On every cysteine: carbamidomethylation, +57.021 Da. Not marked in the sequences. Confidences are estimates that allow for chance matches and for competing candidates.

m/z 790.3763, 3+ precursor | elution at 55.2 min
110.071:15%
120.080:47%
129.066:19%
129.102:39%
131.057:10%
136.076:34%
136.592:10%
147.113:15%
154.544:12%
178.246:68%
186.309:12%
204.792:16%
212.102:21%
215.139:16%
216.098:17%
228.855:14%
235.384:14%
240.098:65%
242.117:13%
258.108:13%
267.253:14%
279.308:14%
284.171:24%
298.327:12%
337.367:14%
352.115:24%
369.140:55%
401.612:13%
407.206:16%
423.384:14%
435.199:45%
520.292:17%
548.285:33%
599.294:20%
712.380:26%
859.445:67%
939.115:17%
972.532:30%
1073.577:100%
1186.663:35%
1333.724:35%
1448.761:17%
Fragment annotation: 147.113 is y1 +K, 284.171 is y2 +H, 599.294 is y5 +D[-18.0106]AF, 712.380 is y6 +I, 859.445 is y7 +F, 972.532 is y8 +L, 1073.577 is y9 +T, 1186.663 is y10 +I, 1333.724 is y11 +F, 1448.761 is y12 +D, 258.108 is b2 +EQ, 129.102 is y1-H2O, 240.098 is b2-H2O, 369.140 is b3-H2O, 215.139 is int IT, 216.098 is int SQ, 110.071 is imm(H), 120.080 is imm(F)
Peptide candidates:
  EQEMTSQSDFITLFID[-18.0106]AFHK, 85%
Share of listed intensity explained: 57% | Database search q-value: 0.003 | Precursor neutral mass: 2368.107 Da

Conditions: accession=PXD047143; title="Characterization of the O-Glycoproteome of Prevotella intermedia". In terms of species, the sample is from Prevotella intermedia ATCC 25611 = DSM 20706. Experimental condition: strain: ATCC 25611. Enzyme: trypsin. Spectra were acquired on Orbitrap Fusion Lumos.